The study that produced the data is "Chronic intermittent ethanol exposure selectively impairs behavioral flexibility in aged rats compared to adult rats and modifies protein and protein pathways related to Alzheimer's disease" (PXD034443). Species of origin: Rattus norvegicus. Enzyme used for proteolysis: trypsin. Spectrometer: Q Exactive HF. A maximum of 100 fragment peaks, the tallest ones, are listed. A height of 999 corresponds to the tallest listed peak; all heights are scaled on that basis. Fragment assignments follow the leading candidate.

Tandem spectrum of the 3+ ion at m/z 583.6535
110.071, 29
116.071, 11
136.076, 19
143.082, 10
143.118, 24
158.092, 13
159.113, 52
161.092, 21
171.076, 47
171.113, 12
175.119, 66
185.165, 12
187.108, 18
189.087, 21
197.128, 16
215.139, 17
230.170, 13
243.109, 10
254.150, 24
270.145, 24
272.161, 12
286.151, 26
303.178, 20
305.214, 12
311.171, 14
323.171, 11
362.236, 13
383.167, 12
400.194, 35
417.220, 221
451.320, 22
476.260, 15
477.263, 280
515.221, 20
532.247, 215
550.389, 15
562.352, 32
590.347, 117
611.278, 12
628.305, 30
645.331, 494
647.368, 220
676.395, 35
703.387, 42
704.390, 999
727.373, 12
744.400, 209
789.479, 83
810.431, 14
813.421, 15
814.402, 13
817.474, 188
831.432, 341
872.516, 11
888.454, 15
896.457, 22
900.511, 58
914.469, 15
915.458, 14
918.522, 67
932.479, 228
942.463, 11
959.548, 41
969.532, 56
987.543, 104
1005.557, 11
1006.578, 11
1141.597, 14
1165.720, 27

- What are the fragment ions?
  {"175.119": "y_1 +R", "303.178": "y_2 +Q", "417.220": "y_3 +N", "532.247": "y_4 +D", "645.331": "y_5 +L", "323.171": "y_5 2+", "744.400": "y_6 +V", "831.432": "y_7 +S", "932.479": "y_8 +T", "362.236": "b_1 +[TMTpro]-G", "477.263": "b_2 +D", "590.347": "b_3 +I", "647.368": "b_4 +G", "704.390": "b_5 +G", "817.474": "b_6 +L", "918.522": "b_7 +T", "1005.557": "b_8 +S", "158.092": "y_1-NH3", "286.151": "y_2-NH3", "400.194": "y_3-NH3", "515.221": "y_4-NH3", "628.305": "y_5-NH3", "727.373": "y_6-NH3", "813.421": "y_7-H2O", "814.402": "y_7-NH3", "914.469": "y_8-H2O", "915.458": "y_8-NH3", "1141.597": "y_11-H2O", "900.511": "b_7-H2O", "987.543": "b_8-H2O", "562.352": "a_3", "676.395": "a_5", "789.479": "a_6", "143.118": "internal IG-CO", "159.113": "internal SV-CO", "161.092": "internal TS-CO", "171.076": "internal TS-H2O", "171.113": "internal IG", "187.108": "internal SV", "189.087": "internal TS", "197.128": "internal LT-H2O", "215.139": "internal LT", "243.109": "internal NQ", "254.150": "internal GLT-H2O", "272.161": "internal GLT", "305.214": "tag ion"}

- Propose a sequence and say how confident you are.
    [TMTpro]-GDIGGLTSVLDNQR	firm

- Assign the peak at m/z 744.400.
  mz=744.400; ion=y_6; description=the last 6 residues (VLDNQR), charge 1+

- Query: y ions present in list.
  y1, y2, y3, y4, y5, y6, y7 and y8.